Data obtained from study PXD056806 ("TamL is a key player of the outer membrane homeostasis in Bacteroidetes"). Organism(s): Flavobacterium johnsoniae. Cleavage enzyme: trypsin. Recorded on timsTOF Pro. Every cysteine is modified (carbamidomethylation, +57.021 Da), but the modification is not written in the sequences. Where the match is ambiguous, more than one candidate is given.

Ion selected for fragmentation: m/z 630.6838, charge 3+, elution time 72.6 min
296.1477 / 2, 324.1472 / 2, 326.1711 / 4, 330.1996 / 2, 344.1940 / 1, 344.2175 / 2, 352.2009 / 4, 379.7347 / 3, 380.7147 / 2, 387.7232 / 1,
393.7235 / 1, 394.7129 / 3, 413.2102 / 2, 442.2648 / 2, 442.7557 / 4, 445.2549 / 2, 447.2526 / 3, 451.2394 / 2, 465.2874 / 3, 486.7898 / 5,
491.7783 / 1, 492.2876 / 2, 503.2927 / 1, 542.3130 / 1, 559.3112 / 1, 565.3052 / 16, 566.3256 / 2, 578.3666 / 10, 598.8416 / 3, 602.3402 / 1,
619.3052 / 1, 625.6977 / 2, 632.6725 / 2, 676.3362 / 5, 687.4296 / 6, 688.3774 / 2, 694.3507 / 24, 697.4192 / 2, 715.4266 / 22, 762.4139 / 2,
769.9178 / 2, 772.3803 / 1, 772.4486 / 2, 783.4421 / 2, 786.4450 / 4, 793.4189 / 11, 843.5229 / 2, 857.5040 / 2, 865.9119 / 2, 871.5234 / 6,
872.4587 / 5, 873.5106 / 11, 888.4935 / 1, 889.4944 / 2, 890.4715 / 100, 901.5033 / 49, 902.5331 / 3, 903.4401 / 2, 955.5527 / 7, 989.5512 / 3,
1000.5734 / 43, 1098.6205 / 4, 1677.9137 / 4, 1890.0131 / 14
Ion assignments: HW-CO internal at 296.1477 | HW internal at 324.1472 | PVE internal at 326.1711 | b3 at 352.2009 | b4 at 465.2874 | b8-H2O 2+ at 491.7783 | y5 at 565.3052 | b5 at 578.3666 | b10 2+ at 598.8416 | y6-H2O at 676.3362 | a6 at 687.4296 | y6 at 694.3507 | b6-H2O at 697.4192 | b6 at 715.4266 | y13 2+ at 769.9178 | y7 at 793.4189 | y8-H2O at 872.4587 | a7 at 873.5106 | y8 at 890.4715 | b7 at 901.5033 | y9 at 989.5512 | b8 at 1000.5734
First choice: LTHLLHWVPVESGVFR (prob. 0.99)
Formula: C90H136N24O21; Calculated monoisotopic mass: 1889.0312 Da; Precursor error: -0.9 ppm; Matched intensity: 75%; Bond coverage: 9 of 15; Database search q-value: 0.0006; Neutral mass: 1889.030 Da